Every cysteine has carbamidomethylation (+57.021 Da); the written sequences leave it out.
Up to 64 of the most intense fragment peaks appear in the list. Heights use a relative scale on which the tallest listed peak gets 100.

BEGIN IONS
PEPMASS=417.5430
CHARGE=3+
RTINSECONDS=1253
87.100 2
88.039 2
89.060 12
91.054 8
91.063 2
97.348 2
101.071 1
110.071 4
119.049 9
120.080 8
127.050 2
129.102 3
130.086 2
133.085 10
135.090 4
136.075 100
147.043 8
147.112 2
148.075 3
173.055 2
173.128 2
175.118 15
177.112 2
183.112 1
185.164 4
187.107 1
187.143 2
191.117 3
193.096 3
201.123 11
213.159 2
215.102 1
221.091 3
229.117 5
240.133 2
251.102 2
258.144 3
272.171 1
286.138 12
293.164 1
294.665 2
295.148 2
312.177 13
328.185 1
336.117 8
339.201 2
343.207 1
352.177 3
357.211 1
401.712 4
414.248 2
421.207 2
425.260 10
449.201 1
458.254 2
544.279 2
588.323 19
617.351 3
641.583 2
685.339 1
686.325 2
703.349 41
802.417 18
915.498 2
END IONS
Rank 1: YGDLVDYLHR (0.99)
Chemical formula: C57H83N15O17
Calculated mass: 1249.6091 Da
Share of listed intensity explained: 74%
Bond coverage: 9 of 9
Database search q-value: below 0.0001
Order not shown by the fragments: none
Annotation: y1 +R 175.118, y2 +H 312.177, y3 +L 425.260, y4 +Y 588.323, y4^2 294.665, y5 +D 703.349, y5^2 352.177, y6 +V 802.417, y6^2 401.712, y7 +L 915.498, y7^2 458.254, y9^2 +GD 544.279, b2 +YG 221.091, b3 +D 336.117, b4 +L 449.201, y2-NH3 295.148, y5-H2O 685.339, y5-NH3 686.325, a2 193.096, a4 421.207, internal GD 173.055, internal LV-CO 185.164, internal VD-CO 187.107, internal DL-CO 201.123, internal LV 213.159, internal VD 215.102, internal DL 229.117, internal GDL 286.138, internal DLV 328.185, imm. D 88.039, imm. H 110.071, imm. Y 136.075

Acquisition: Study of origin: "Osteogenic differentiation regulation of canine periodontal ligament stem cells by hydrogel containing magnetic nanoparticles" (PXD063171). Biological source: Canis lupus lupus. Conditions of this sample: material: periodontal ligament stem cells. Protein cleavage by trypsin. Measured on Q Exactive.